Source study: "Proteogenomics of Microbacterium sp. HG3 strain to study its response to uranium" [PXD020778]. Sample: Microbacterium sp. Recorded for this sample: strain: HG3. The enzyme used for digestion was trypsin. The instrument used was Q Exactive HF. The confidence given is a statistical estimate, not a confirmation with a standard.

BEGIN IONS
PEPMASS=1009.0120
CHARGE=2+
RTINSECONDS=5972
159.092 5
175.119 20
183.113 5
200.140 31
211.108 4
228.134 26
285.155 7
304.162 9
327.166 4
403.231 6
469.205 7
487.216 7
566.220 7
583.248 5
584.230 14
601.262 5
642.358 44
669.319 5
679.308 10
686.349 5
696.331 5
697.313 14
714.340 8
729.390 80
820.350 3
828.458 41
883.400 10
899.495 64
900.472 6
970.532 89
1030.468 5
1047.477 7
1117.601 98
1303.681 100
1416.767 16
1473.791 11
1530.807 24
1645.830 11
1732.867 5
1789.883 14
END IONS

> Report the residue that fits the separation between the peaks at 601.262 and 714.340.
The gap amounts to 113.078; the matching residue is leucine or isoleucine (L/I) at residue mass 113.084.

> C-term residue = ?
Arginine, i.e. R.

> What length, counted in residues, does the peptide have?
20 residues in total.

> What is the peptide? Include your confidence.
{"NLGSDGGLWFAAVSPAAVER": 0.99}

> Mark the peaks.
y12 (1303.681), y11 (1117.601), y10 (970.532), y7 (729.390), y9 (899.495), y6 (642.358), y8 (828.458), a2 (200.140), b2 (228.134), y15 (1530.807), y1 (175.119), y13 (1416.767), b8-NH3 (697.313), b7-NH3 (584.230), y18 (1789.883), y16 (1645.830), y14 (1473.791), b9-NH3 (883.400), y2 (304.162), b8 (714.340), b3 (285.155), b5-H2O (469.205), b5 (487.216), y3 (403.231), b10-NH3 (1030.468), b7-H2O (583.248), y17 (1732.867), a8 (686.349), b7 (601.262), b8-H2O (696.331), imm(W) (159.092), int. SPAA (327.166), b2-NH3 (211.108)

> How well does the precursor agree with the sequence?
The m/z should be 1009.0105 in theory, so the error is +1.5 ppm.